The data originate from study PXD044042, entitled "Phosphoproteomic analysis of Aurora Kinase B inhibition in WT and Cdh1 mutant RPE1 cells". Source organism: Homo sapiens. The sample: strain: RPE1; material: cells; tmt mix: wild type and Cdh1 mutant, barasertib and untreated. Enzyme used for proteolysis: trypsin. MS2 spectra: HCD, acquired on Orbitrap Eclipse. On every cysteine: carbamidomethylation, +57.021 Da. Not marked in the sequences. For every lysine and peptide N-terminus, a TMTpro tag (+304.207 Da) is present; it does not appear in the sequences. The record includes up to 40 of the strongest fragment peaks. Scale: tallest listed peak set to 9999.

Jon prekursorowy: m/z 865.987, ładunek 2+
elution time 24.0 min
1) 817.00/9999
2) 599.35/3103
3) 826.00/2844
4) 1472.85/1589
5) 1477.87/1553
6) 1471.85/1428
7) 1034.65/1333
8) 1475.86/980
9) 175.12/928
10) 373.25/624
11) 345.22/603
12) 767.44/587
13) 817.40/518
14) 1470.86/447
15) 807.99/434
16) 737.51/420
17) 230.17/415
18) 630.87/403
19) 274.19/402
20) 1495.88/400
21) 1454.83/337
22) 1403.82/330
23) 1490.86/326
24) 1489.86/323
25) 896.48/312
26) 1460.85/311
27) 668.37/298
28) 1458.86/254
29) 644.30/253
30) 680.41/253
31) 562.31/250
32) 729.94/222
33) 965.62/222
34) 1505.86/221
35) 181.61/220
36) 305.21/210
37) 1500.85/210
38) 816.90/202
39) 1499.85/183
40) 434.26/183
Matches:
* KEVS[+79.9663]PEVVR (confidence 99%)
PTMs: phosphorylation on S4; Molecular formula: C61[13C]14H130N15[15N]4O24P; Calculated mass: 1729.9625 Da; Matched intensity: 57%; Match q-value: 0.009; Protein match: Zinc finger CCCH domain-containing protein 13 (ZC3H13, Q5T200); Species: Homo sapiens; Neutral mass: 1729.959 Da
Ion assignments: y1 = 175.12, y2 = 274.19, intact tag = 305.21, y3 = 373.25, y5 = 599.35, b6-H3PO4^2+ = 630.87, y6-H3PO4 = 668.37, b7-H3PO4^2+ = 680.41, b8-H3PO4^2+ = 729.94, b1 = 737.51, y7-H3PO4 = 767.44, precursor-H3PO4^2+ = 817.00, y8-H3PO4 = 896.48, b3 = 965.62, b4-H3PO4 = 1034.65